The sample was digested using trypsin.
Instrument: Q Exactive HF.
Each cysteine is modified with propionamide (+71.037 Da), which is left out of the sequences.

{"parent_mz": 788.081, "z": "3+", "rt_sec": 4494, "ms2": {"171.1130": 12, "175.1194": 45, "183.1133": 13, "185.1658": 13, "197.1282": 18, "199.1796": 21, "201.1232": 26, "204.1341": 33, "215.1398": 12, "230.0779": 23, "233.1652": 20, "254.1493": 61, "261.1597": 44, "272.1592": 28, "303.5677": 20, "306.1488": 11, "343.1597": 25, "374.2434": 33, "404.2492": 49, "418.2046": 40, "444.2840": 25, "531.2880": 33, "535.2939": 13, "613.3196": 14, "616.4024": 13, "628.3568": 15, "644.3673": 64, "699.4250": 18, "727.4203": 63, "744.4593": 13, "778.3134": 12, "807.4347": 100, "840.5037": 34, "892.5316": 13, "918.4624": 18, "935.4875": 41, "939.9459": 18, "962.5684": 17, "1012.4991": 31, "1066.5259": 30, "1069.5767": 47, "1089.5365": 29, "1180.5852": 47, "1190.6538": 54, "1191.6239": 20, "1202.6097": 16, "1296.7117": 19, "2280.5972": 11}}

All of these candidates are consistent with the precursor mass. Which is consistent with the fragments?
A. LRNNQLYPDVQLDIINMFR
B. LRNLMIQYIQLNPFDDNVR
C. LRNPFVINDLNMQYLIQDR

C, that is, LRNPFVINDLNMQYLIQDR.

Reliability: 99%
Peak annotations:
175.12,y1
230.08,internal ND
343.16,internal IND
418.20,y3
531.29,y4
535.29,b9(2+)
628.36,b5
644.37,y5
699.43,a6
727.42,b6
807.43,y6
840.50,b7
918.46,y7-NH3
935.49,y7
1066.53,y8
1069.58,b9
1180.59,y9
1296.71,b11
Probably mixed in: ASLINNAFQLVSIGK/2 at m/z 787.95, with y2 204.13, b3 272.16, y4 404.25, y6 616.40, y7 744.46, y9 962.57, y11 1190.65